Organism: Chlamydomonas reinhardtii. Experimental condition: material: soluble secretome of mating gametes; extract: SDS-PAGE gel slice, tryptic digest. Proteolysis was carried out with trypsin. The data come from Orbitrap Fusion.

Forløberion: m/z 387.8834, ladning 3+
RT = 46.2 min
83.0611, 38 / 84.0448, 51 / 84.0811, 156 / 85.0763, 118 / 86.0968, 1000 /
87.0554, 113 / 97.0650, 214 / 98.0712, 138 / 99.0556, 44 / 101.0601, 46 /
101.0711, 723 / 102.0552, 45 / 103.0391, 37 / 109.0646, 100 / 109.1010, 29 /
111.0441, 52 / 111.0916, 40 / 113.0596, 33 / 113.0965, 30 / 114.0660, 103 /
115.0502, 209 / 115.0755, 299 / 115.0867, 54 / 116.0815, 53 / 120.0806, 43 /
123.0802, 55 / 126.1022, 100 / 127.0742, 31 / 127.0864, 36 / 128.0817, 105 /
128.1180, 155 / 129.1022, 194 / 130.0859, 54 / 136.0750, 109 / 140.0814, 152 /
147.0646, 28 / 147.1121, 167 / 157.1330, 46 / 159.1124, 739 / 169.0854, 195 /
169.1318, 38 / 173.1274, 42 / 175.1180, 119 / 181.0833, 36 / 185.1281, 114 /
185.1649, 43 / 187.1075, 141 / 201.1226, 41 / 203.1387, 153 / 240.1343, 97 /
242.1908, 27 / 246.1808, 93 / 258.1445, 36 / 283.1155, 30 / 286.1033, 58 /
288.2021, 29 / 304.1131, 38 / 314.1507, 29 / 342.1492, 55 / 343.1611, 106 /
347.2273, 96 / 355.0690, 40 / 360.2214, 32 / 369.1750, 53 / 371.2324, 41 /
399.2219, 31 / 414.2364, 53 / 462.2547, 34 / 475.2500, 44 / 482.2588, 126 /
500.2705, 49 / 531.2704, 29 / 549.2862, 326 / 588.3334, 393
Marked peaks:
ion	m/z
y1+ +K	147.1121
y2+ +V	246.1808
y3+ +T	347.2273
y4+ +D	462.2547
y5+ +S	549.2862
b2+ +EK	258.1445
b4+ +EI	500.2705
y1-H2O+	129.1022
y1-NH3+	130.0859
y5-H2O+	531.2704
b2-H2O+	240.1343
b3-H2O+	369.1750
b4-H2O+	482.2588
a1+	102.0552
int SDT-H2O	286.1033
int SDT	304.1131
imm E-H2O	84.0448
imm K-NH3	84.0811
imm L/I	86.0968
Putative IDs:
1. EKEILSDTVK (prob. 0.99)
PTMs: none | Monoisotopic mass: 1160.6289 Da | Intensity explained: 31% | Backbone bonds with an ion: 7 of 9 | Protein: Lon N-terminal domain-containing protein (CHLRE_02g141550v5, A0A2K3E436) | Location: 189-198 | Taxon: Chlamydomonas reinhardtii | Measured neutral mass: 1160.628 Da